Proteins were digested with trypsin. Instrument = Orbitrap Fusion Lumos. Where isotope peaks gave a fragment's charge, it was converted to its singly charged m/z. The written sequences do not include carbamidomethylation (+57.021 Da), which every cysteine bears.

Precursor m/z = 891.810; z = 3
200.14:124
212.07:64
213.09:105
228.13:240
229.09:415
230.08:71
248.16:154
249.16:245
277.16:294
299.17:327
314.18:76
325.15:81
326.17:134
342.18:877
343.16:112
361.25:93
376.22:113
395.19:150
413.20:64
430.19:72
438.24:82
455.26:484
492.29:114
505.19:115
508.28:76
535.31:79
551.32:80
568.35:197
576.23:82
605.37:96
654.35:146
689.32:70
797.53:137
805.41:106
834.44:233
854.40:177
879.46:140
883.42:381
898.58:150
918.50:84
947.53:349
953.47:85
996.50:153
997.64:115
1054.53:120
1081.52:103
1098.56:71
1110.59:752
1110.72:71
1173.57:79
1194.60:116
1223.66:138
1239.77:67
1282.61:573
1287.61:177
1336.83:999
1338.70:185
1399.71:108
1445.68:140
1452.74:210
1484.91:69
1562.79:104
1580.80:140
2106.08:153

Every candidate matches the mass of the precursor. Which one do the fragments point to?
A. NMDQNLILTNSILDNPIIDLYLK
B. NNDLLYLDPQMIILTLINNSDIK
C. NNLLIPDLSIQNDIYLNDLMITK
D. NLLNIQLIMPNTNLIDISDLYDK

C, i.e. NNLLIPDLSIQNDIYLNDLMITK.

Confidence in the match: 99%
Fragment matches:
int. NL-CO	200.14
b2-NH3	212.07
int. PD	213.09
int. NL	228.13
b2	229.09
int. ND	230.08
y2	248.16
int. IY-CO	249.16
int. IY	277.16
a3	314.18
b3-NH3	325.15
int. IPD	326.17
b3	342.18
int. NDI	343.16
y3	361.25
int. PDLS	413.20
b4-NH3	438.24
b4	455.26
y4	492.29
b5-NH3	551.32
b5	568.35
y5	605.37
int. PDLSIQ	654.35
y7	834.44
y8	947.53
y17-NH3++	996.50
y9	1110.59
y11	1338.70
y12	1452.74
y13-H2O	1562.79
y13	1580.80
y18	2106.08